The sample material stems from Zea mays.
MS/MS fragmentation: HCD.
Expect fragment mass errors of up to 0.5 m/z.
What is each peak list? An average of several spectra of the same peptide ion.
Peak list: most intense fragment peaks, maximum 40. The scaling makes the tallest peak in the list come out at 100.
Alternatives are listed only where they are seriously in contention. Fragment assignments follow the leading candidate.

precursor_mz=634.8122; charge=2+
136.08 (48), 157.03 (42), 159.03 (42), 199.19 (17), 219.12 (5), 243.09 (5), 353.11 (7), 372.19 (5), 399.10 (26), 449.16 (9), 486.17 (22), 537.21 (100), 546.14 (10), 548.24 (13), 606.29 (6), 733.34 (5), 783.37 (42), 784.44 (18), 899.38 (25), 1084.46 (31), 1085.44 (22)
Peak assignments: 537.21 [y5], 783.37 [y7], 1084.46 [y9], 486.17 [b4], 548.24 [b10++], 353.11 [b3-H2O], 157.03 [a2], 159.03 [immonium W], 784.44 [y7 M+1], 1085.44 [y9 M+1]
Potential peptides:
1. SPWDFVPAGHR [0.90]
PTMs: none; Theoretical neutral mass: 1267.6098 Da; Stretches of unproven order: S1-P2, W3-D4, F5-V6, P7-H10